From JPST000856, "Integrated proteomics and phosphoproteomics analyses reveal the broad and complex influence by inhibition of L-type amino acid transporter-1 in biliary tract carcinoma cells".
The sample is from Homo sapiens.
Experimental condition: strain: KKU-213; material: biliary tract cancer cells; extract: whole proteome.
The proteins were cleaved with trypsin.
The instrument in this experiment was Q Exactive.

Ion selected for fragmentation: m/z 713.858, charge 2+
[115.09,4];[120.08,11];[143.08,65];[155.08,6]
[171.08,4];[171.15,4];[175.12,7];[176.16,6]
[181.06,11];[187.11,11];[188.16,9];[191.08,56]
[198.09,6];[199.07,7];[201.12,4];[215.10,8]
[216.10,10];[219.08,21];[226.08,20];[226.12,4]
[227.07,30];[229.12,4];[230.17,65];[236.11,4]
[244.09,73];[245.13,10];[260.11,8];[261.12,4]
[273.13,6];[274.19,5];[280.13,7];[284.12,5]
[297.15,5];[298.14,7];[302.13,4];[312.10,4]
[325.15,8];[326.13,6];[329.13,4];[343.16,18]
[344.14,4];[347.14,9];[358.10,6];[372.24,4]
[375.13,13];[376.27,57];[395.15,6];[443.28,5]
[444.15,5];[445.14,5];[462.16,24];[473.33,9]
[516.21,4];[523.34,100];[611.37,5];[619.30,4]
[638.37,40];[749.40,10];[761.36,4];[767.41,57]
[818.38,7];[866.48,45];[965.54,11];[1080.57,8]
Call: SMQDVVEDFK(+229.16) (99%)
Calculated monoisotopic mass: 1425.7013 Da
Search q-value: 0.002
Protein match: Keratin, type II cytoskeletal 7 (KRT7, P08729)
Species: Homo sapiens
Peak labels: 376.27 is y1; 523.34 is y2; 638.37 is y3; 767.41 is y4; 866.48 is y5; 965.54 is y6; 1080.57 is y7; 219.08 is b2; 347.14 is b3; 462.16 is b4; 749.40 is y4-H2O; 329.13 is b3-H2O; 444.15 is b4-H2O; 445.14 is b4-NH3; 191.08 is a2; 187.11 is internal-DV-CO; 201.12 is internal-VE-CO; 215.10 is internal-DV; 216.10 is internal-QD-CO; 229.12 is internal-VE; 244.09 is internal-QD; 260.11 is internal-MQ; 326.13 is internal-VED-H2O; 343.16 is internal-QDV; 344.14 is internal-VED; 375.13 is internal-MQD; 120.08 is imm F; 230.17 is intact tag